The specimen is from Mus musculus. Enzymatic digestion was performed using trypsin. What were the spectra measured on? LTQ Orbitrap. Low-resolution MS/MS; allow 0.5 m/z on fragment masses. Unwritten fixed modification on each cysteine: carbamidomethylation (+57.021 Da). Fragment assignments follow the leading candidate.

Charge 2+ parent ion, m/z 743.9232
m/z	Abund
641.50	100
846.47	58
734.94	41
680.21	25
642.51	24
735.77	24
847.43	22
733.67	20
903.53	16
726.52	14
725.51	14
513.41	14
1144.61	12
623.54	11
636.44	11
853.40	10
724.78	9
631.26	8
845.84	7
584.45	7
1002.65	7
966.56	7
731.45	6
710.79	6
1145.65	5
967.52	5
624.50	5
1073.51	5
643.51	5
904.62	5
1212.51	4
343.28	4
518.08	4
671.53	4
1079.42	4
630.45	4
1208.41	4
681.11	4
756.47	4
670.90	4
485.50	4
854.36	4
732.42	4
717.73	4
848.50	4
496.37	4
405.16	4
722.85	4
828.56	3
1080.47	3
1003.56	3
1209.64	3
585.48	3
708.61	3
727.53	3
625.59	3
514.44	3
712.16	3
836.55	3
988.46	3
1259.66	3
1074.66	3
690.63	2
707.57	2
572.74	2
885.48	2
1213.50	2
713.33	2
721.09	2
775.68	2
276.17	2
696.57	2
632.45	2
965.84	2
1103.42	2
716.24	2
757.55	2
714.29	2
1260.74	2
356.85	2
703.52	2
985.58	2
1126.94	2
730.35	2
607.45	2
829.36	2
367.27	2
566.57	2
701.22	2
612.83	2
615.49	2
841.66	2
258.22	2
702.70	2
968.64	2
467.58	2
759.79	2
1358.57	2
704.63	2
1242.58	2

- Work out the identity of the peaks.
  y5	641.50
y6 +D	756.47
y7 +F	903.53
y8 +V	1002.65
y10 +AA	1144.61
y11 +D	1259.66
y12++ +V	680.21
b3 +KVD	343.28
b6 +AAV	584.45
b7 +F	731.45
b8 +D	846.47
y5-H2O	623.54
y7-H2O	885.48
y8-NH3	985.58
b8-H2O	828.56
precursor-H2O++	734.94
b6 M+1	585.48
y5 M+1	642.51
b7 M+1	732.42
y6 M+1	757.55
b8 M+1	847.43
y7 M+1	904.62
y8 M+1	1003.56
y10 M+1	1145.65
y11 M+1	1260.74

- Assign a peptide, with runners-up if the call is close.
  #1 KVDAAVFDPLRQK (prob. 0.99)

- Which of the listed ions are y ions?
  y5, y6, y7, y8, y10, y11 and y12.

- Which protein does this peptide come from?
  Macrophage metalloelastase (Mmp12, P34960), residues 383 to 395.

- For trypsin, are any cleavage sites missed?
  Yes, 2: after K1 and R11.